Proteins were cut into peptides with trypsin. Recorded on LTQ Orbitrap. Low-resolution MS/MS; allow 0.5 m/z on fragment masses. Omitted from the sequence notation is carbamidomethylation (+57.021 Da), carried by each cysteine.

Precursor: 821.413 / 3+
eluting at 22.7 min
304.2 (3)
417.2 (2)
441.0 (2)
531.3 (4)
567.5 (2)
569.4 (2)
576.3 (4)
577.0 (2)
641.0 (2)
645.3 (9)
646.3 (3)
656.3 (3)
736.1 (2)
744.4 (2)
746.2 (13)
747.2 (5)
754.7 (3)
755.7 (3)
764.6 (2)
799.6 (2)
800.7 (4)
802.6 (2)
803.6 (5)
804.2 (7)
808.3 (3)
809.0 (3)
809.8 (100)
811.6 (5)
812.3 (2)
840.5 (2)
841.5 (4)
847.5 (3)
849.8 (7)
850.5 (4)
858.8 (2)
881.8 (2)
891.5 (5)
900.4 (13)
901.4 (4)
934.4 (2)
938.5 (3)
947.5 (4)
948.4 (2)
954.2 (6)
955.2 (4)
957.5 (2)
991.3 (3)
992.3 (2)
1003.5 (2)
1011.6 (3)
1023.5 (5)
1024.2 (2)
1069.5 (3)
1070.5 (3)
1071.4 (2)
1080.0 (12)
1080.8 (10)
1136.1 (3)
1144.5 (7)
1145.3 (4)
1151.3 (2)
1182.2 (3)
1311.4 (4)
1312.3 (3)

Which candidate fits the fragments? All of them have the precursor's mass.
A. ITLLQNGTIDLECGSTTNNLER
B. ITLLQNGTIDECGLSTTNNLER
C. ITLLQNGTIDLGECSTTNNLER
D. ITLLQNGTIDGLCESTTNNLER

A, that is, ITLLQNGTIDLECGSTTNNLER.

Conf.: 0.99
Ion assignments:
304.2,y2
417.2,y3
531.3,y4
569.4,b5
645.3,y5
646.3,y5 M+1
656.3,b12++
746.2,y6
747.2,y6 M+1
754.7,y13++
808.3,b15++
841.5,b8
847.5,y7
900.4,b17-H2O++
934.4,y8
947.5,y17++
991.3,y9
992.3,y9 M+1
1011.6,y18++
1023.5,b19++
1069.5,b10
1080.0,b20++
1144.5,b21++